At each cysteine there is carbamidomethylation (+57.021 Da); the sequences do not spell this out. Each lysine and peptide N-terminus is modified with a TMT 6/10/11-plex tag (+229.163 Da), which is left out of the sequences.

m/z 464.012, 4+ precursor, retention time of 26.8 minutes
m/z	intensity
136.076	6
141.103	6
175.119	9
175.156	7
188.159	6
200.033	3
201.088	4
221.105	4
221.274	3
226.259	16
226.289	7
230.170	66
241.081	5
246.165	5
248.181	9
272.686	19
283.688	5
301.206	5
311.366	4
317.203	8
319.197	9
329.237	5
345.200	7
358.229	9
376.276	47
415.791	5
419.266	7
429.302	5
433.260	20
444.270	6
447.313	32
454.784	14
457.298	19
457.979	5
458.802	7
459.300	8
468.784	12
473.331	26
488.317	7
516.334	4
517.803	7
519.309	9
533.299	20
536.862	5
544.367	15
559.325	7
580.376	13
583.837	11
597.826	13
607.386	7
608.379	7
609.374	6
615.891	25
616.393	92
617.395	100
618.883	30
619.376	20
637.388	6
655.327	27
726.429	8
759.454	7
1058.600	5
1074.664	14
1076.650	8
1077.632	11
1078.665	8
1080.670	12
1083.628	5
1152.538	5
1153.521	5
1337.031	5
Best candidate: DYKAEEDPAK 0.99
Chemical formula: C74[13C]12H136N15[15N]3O26
Calculated monoisotopic mass: 1852.0187 Da
Bonds covered: 8 of 9
Protein's organism: Homo sapiens
Observed mass: 1852.019 Da
Order not fixed by the main ion series: Y2-K3
Peaks accounted for:
376.276	y1
447.313	y2
544.367	y3
272.686	y3++
345.200	b1
433.260	b3++
468.784	b4++
533.299	b5++
597.826	b6++
655.327	b7++
429.302	y2-H2O
317.203	a1
136.076	Y immonium
230.170	whole tag

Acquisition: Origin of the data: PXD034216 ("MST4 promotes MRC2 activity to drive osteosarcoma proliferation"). Sampled organism(s): Homo sapiens. Recorded for this sample: strain: SaOS-2; material: osteosarcoma cells; tmt mix: MST4 overexpression and empty vector control, three replicates each. The peptides come from proteins digested with trypsin. Note that the data were acquired on Orbitrap Fusion with HCD fragmentation.